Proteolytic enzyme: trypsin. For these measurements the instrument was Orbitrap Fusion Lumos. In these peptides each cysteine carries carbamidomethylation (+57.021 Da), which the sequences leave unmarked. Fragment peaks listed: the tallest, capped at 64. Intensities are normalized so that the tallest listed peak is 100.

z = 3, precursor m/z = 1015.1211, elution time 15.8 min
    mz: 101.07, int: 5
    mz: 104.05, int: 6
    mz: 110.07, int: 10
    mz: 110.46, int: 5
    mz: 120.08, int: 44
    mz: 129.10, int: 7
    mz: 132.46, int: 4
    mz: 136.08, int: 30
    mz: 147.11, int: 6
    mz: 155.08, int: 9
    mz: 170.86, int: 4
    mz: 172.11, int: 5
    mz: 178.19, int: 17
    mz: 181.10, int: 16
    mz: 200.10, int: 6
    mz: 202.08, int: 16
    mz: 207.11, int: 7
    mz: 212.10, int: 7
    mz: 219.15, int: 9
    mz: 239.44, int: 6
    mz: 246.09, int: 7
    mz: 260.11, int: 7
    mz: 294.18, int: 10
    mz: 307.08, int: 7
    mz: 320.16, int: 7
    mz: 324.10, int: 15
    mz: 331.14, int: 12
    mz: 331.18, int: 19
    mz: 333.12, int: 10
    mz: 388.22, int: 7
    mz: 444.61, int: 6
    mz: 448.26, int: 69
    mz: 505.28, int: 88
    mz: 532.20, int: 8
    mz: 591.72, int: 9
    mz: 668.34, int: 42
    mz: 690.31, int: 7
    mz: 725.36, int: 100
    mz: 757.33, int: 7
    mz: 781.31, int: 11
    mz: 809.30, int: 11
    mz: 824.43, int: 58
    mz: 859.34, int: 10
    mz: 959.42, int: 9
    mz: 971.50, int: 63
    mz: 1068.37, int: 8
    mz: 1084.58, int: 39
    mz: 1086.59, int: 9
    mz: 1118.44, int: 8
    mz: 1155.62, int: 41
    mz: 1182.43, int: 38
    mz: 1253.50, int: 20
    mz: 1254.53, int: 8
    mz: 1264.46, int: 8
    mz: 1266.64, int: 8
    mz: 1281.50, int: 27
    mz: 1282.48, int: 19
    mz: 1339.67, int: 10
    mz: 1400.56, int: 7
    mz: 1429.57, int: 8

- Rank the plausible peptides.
  YCGSGFHGSDNVFSNMQALFVGYGPGFK (very strong, 99%)

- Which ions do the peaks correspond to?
  101.07 is imm. Q, 104.05 is imm. M, 110.07 is imm. H, 120.08 is imm. F, 129.10 is y1-H2O, 136.08 is imm. Y, 147.11 is y1, 155.08 is internal GP, 172.11 is internal QA-CO, 200.10 is internal QA, 202.08 is internal SN, 212.10 is internal GPG, 246.09 is internal NM, 260.11 is internal MQ, 294.18 is y2, 324.10 is b2, 333.12 is internal SNM, 448.26 is y4, 505.28 is y5, 591.72 is b11^2+, 668.34 is y6, 725.36 is y7, 781.31 is a7, 809.30 is b7, 824.43 is y8, 971.50 is y9, 1068.37 is b10, 1084.58 is y10, 1155.62 is y11, 1182.43 is b11, 1253.50 is a12, 1264.46 is b12-NH3, 1266.64 is y12-NH3, 1281.50 is b12

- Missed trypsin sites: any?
  It has none.

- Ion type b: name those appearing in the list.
  b2, b7, b10, b11 and b12.